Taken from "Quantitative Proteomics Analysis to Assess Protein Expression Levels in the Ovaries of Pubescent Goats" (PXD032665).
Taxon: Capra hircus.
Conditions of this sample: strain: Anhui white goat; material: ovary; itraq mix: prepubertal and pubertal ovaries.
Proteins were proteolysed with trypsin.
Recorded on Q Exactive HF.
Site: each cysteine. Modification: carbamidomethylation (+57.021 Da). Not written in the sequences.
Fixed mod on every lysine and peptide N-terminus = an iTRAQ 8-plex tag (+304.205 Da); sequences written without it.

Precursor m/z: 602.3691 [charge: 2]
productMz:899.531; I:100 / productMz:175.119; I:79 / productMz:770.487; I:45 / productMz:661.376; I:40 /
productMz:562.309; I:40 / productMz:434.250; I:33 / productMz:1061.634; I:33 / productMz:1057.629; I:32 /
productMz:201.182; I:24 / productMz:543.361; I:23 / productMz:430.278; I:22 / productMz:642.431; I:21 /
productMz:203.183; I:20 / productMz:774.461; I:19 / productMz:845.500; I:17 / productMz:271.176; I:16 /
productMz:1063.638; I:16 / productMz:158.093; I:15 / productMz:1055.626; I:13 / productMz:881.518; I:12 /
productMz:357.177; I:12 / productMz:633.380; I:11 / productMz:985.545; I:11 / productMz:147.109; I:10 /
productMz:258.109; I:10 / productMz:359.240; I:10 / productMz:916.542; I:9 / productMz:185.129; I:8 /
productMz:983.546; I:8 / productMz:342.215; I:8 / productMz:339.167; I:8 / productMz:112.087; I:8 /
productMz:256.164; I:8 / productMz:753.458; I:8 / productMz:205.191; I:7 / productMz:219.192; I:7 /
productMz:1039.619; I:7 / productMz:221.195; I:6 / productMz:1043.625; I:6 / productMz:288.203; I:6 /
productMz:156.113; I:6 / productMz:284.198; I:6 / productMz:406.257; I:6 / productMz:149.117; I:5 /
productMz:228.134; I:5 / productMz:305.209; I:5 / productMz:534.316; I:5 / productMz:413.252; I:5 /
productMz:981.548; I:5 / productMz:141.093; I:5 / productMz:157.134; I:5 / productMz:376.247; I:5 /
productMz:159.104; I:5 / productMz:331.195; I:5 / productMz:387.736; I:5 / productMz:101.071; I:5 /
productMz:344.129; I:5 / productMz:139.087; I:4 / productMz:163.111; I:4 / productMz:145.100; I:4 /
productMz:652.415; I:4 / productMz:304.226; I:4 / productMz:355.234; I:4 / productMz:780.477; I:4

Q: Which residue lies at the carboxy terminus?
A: That is arginine (R).

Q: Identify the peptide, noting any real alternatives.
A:
#1 EQVIAALR	firm, 99%

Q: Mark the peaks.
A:
mz,ion
101.071,imm Q
112.087,imm R-NH3
157.134,int IA-CO
158.093,y1-NH3
175.119,y1
185.129,int IA
228.134,int QV
256.164,int IAA
271.176,y2-NH3
284.198,int VIA
288.203,y2
342.215,y3-NH3
355.234,int VIAA
359.240,y3
406.257,a1
413.252,y4-NH3
430.278,y4
434.250,b1
534.316,a2
543.361,y5
562.309,b2
633.380,a3
642.431,y6
661.376,b3
753.458,y7-NH3
770.487,y7
774.461,b4
845.500,b5
916.542,b6

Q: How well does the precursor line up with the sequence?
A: The theoretical value, m/z 602.3718, yields a relative error of -4.4 ppm.

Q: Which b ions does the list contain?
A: b1, b2, b3, b4, b5 and b6.

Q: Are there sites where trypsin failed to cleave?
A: It has none.